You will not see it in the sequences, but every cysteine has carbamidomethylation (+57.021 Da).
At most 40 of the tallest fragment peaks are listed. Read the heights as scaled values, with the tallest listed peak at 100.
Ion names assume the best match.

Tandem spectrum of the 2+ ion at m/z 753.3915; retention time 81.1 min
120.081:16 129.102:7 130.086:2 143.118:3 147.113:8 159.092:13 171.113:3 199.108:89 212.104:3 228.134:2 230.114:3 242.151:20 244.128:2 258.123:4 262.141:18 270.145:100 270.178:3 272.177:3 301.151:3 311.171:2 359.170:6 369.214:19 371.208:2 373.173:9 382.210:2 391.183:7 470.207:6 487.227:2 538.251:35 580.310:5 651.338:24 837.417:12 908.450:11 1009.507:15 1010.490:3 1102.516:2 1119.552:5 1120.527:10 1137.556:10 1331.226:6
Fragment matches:
- imm. F, 120.081
- y1-H2O, 129.102
- y1-NH3, 130.086
- y1, 147.113
- imm. W, 159.092
- a2, 171.113
- b2, 199.108
- int QT-H2O, 212.104
- int VQ, 228.134
- int QT, 230.114
- a3, 242.151
- y2-H2O, 244.128
- int AW, 258.123
- y2, 262.141
- b3, 270.145
- int QTA, 301.151
- int TAW, 359.170
- b4, 369.214
- int AWI, 371.208
- y3-H2O, 373.173
- y3, 391.183
- int QTAW, 487.227
- y4, 538.251
- b6-H2O, 580.310
- y5, 651.338
- y6, 837.417
- y7, 908.450
- y8, 1009.507
- y9-H2O, 1119.552
- y9-NH3, 1120.527
- y9, 1137.556
Top candidate: [+27.9949]-VAAVQTAWIFEDK
How sure: 0.90
Mods: formylation on the N-terminus
Elemental formula: C70H104N16O21
Calculated mass: 1504.7562 Da
Mass error: +8.1 ppm
Backbone bonds with an ion: 11 of 12
Protein: Aminopeptidase (SMACR_00380, A0A8S8ZP02)
Species: Sordaria macrospora
Observed mass: 1504.768 Da
Residues the ladder does not order: V1-A2

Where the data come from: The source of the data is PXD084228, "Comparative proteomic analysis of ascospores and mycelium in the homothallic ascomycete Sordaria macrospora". The sample derives from Sordaria macrospora. Sample details: genotype: wild type; medium: SWG medium. The proteins were cleaved with trypsin. MS2 spectra: HCD, acquired on Q Exactive HF.